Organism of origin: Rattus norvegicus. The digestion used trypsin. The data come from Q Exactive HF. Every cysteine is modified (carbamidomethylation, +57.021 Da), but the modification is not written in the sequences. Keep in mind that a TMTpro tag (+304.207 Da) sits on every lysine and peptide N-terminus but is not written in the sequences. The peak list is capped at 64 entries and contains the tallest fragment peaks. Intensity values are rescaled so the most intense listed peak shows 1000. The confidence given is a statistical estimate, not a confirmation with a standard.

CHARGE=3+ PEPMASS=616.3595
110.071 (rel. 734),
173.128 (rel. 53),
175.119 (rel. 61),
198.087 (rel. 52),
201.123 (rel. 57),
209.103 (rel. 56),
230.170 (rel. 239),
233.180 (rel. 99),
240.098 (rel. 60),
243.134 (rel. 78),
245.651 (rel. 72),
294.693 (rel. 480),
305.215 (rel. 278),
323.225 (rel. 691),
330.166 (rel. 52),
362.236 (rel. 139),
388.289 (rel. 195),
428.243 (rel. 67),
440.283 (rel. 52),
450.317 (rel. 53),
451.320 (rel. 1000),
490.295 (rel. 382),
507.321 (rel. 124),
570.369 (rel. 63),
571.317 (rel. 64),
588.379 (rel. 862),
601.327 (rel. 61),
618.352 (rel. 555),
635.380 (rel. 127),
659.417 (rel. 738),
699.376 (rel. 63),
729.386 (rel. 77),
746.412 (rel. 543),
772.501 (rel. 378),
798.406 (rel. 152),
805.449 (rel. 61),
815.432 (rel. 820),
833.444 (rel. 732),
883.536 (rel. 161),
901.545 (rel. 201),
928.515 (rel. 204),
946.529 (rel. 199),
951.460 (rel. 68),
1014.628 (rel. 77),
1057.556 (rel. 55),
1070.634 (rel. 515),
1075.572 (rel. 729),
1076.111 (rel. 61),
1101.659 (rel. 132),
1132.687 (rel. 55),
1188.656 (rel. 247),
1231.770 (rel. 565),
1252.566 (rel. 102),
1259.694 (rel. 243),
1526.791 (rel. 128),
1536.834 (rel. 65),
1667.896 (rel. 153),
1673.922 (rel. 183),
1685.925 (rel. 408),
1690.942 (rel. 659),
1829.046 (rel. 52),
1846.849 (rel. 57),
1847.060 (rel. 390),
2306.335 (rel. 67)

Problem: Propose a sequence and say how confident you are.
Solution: GQQQSLELAHK
Chance of being right: 99%
Alternative assignments: none close

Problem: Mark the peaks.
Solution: 110.07 is immonium H | 173.13 is int. SL-CO | 201.12 is int. SL | 209.10 is int. AH | 243.13 is int. LE | 294.69 is y2++ | 305.22 is whole tag | 330.17 is int. SLE | 362.24 is b1+ | 451.32 is y1+ | 490.30 is b2+ | 570.37 is y2-H2O+ | 588.38 is y2+ | 601.33 is b3-NH3+ | 618.35 is b3+ | 659.42 is y3+ | 729.39 is b4-NH3+ | 746.41 is b4+ | 772.50 is y4+ | 805.45 is a5+ | 815.43 is b5-H2O+ | 833.44 is b5+ | 883.54 is y5-H2O+ | 901.55 is y5+ | 928.52 is b6-H2O+ | 946.53 is b6+ | 1014.63 is y6+ | 1057.56 is b7-H2O+ | 1075.57 is b7+ | 1101.66 is y7+ | 1188.66 is b8+ | 1259.69 is b9+ | 1847.06 is p+

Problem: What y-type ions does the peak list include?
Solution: y1, y2, y3, y4, y5, y6 and y7.

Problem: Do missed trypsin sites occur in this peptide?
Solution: None present.

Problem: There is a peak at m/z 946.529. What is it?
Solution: The peak at m/z 946.529 belongs to b6+, i.e. the first 6 residues (GQQQSL), charge 1+.

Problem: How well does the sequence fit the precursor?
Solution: Since the calculated m/z is 616.3592, the error works out to +0.5 ppm.